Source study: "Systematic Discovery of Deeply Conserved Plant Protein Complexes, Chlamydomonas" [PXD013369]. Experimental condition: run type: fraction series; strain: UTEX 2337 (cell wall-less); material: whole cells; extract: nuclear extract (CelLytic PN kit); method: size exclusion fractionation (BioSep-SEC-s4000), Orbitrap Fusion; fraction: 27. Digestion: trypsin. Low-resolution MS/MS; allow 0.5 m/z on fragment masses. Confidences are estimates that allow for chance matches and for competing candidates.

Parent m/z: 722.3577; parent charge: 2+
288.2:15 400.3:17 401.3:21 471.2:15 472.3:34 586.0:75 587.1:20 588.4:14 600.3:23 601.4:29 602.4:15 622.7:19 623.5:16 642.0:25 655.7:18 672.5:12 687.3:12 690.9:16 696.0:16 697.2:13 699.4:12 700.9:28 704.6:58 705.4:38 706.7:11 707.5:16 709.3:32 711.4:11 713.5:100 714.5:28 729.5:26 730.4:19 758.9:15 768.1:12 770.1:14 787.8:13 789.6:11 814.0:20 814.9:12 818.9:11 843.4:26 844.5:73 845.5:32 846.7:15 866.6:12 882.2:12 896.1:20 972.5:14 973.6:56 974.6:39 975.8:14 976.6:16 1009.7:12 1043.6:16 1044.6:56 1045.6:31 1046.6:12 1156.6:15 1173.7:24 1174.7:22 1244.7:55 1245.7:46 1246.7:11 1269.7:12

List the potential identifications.
- AQAEAEDGAEALLR: 0.99

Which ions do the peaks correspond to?
288.2 [y2], 401.3 [y3], 472.3 [y4], 601.4 [y5], 672.5 [y6], 729.5 [y7], 844.5 [y8], 973.6 [y9], 1044.6 [y10], 1173.7 [y11], 1244.7 [y12], 400.3 [b4], 471.2 [b5], 600.3 [b6], 843.4 [b9], 972.5 [b10], 1043.6 [b11], 1156.6 [b12], 1269.7 [b13], 687.3 [a7 or y13++], 713.5 [precursor-H2O++], 602.4 [y5 iso1], 845.5 [y8 iso1], 974.6 [y9 iso1], 1045.6 [y10 iso1], 1174.7 [y11 iso1], 1245.7 [y12 iso1]

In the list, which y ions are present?
y2, y3, y4, y5, y6, y7, y8, y9, y10, y11 and y12.

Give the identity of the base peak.
The signal at m/z 713.5 is annotated precursor-H2O++: the whole peptide after loss of water.

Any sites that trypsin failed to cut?
None were missed.